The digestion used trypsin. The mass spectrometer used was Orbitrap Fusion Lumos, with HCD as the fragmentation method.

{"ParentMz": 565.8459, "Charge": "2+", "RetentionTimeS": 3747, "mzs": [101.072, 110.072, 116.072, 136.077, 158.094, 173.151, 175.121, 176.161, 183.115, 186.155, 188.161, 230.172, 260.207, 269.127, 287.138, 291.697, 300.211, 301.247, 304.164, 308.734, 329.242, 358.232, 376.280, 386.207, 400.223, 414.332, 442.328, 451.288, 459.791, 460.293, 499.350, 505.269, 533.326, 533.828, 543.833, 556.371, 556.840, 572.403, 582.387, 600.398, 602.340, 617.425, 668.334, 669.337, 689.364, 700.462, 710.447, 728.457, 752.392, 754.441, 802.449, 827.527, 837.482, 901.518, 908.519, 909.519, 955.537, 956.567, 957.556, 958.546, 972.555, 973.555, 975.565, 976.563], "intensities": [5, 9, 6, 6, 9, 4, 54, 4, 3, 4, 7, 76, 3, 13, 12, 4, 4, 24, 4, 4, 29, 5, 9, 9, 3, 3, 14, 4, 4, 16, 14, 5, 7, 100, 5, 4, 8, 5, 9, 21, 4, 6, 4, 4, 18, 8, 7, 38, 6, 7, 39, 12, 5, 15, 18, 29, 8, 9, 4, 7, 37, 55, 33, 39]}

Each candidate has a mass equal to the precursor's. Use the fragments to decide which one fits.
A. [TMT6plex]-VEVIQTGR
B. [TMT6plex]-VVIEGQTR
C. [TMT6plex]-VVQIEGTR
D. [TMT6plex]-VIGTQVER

D - [TMT6plex]-VIGTQVER.

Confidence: near certain, 99%
What each peak is: y1 at 175.121; y2 at 304.164; y6 at 689.364; y7 at 802.449; b1 at 329.242; b2 at 442.328; b3 at 499.350; b4 at 600.398; b5 at 728.457; b6 at 827.527; b7 at 956.567; y1-NH3 at 158.094; y2-NH3 at 287.138; y3-NH3 at 386.207; b4-H2O at 582.387; b5-H2O at 710.447; a1 at 301.247; a2 at 414.332; a4 at 572.403; a5 at 700.462; precursor-H2O^2 at 556.840; internal IGTQ at 400.223; imm(Q) at 101.072; tag ion at 230.172